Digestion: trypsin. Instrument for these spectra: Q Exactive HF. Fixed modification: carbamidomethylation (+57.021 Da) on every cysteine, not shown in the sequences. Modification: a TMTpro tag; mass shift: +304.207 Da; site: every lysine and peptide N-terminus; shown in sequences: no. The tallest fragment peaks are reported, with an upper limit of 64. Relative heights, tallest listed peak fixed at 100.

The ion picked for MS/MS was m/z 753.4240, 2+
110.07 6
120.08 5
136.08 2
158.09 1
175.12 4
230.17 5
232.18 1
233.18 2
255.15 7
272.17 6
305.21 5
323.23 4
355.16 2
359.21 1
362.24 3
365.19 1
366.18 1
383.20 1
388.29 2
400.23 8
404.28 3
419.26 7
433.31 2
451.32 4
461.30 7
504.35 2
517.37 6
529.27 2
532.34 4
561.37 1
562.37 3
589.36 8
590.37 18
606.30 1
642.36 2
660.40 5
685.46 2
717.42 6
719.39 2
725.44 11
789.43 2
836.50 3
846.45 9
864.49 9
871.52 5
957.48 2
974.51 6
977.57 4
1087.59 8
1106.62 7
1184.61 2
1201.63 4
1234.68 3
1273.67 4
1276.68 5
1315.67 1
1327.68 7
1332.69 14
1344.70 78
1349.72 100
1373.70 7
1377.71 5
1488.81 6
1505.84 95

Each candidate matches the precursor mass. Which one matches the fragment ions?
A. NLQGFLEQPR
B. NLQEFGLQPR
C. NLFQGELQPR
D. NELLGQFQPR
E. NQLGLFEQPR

The peptide is NLQGFLEQPR (A). Tally of matched b and y ions: 17 for A, 11 for B, 11 for C, 7 for D and 13 for E.

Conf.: 0.99
Identified fragments:
- 120.08: immonium F
- 158.09: y1-NH3
- 175.12: y1
- 255.15: y2-NH3
- 272.17: y2
- 305.21: tag ion
- 383.20: y3-NH3
- 400.23: y3
- 419.26: b1
- 504.35: a2
- 529.27: y4
- 532.34: b2
- 642.36: y5
- 660.40: b3
- 717.42: b4
- 789.43: y6
- 836.50: a5
- 846.45: y7
- 864.49: b5
- 957.48: y8-NH3
- 974.51: y8
- 977.57: b6
- 1087.59: y9
- 1106.62: b7
- 1234.68: b8
- 1505.84: precursor